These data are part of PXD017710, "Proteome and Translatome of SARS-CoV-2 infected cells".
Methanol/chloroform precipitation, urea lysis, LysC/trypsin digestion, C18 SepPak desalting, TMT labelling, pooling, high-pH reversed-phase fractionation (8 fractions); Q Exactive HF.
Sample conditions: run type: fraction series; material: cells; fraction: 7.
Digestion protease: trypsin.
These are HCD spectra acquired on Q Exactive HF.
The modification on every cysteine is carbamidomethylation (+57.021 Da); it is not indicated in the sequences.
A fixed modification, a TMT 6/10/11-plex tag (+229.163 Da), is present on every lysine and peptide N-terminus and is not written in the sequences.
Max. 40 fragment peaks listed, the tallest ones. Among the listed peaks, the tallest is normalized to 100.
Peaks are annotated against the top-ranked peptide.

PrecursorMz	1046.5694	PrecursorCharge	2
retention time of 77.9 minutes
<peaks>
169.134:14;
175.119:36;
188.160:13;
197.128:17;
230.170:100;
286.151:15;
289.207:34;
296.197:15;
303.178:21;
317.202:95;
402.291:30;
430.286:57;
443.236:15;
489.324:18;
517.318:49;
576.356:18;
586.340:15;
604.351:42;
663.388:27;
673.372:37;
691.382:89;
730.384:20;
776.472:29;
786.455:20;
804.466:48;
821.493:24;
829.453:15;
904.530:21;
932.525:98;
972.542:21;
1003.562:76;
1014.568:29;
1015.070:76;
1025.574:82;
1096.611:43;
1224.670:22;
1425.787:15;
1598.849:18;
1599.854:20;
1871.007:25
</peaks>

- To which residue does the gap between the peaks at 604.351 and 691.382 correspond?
  The difference is 87.031, which corresponds to serine (S), residue mass 87.032.

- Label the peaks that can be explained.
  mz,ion
175.12,y1 +R
303.18,y2 +Q
317.20,b1 +S
430.29,b2 +L
517.32,b3 +S
604.35,b4 +S
691.38,b5 +S
804.47,b6 +L
932.53,b7 +Q
1003.56,b8 +A
286.15,y2-NH3
443.24,y4-CH4SO
730.38,y7-CH4SO
829.45,y8-CH4SO
1025.57,y10-CH4SO
1096.61,y11-CH4SO
1224.67,y12-CH4SO
1598.85,y16-CH4SO
586.34,b4-H2O
673.37,b5-H2O
786.46,b6-H2O
289.21,a1
402.29,a2
489.32,a3
576.36,a4
663.39,a5
776.47,a6
904.53,a7
1014.57,parent-CH4SO 2+
169.13,int PV-CO
197.13,int PV
296.20,int PVV
230.17,cleaved tag
1599.85,y16-CH4SO isotope

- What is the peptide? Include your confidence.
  {"SLSSSLQAPVVSTVGM[Oxidation]QR": 0.99}

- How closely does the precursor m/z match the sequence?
  +2.2 ppm, based on a calculated m/z of 1046.5671.

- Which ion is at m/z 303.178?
  That peak, m/z 303.178, is y2: the last 2 residues (QR), charge 1+.

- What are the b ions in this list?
  b1, b2, b3, b4, b5, b6, b7 and b8.

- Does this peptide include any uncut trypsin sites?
  The peptide contains none.